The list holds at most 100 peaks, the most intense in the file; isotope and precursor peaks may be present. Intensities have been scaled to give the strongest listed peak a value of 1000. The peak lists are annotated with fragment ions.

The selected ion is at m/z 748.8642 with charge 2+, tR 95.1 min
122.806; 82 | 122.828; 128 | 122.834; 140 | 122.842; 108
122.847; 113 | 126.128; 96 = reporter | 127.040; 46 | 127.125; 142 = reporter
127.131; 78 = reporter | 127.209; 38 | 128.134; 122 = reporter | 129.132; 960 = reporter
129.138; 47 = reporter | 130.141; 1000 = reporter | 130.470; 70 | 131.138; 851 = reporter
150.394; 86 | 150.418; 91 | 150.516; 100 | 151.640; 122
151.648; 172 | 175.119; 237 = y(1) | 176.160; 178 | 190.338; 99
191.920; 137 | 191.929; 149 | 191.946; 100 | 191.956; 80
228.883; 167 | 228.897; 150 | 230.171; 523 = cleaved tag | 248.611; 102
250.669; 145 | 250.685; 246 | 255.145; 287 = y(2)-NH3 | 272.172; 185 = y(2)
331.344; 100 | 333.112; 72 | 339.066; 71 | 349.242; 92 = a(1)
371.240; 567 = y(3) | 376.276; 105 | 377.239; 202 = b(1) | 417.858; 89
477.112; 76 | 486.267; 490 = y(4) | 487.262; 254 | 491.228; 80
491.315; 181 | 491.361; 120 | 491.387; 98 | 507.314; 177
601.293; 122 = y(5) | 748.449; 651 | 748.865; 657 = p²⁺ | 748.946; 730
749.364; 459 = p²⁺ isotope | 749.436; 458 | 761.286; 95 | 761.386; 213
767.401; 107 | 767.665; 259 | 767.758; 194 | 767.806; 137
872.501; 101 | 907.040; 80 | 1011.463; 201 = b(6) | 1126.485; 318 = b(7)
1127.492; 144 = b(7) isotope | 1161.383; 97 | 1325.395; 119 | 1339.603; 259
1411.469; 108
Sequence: (tmt)-FFENEN(deam)DVPR
Confidence: 0.99
Mods: a TMT 6/10/11-plex tag on the N-terminus and deamidation on N6; Chemical formula: C64[13C]4H98N15[15N]O22; Calculated monoisotopic mass: 1495.7146 Da; Error: -0.5 ppm; Explained intensity: 50%; Bond coverage: 6 of 9; Protein: Glucosamine-6-phosphate deaminase (nagB, A0AAQ2N107); Residues: 160-169; Species: Lacticaseibacillus rhamnosus; Measured neutral mass: 1495.714 Da; Order taken from the database: F2-E5

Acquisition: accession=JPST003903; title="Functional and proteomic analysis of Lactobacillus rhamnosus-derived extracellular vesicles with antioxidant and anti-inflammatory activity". Origin (species): Lacticaseibacillus rhamnosus. Sample conditions: strain: BS-Pro-8 (KCTC 15876BP); material: bacterial vesicles (extracellular vesicles and cell-derived vesicles, pooled); method: TMT 6-plex, nano-LC C18, Orbitrap Exploris 480; tmt channels: extracellular vesicles and cell-derived vesicles. Enzymatic digestion was performed using trypsin. Tandem mass spectra were obtained by HCD.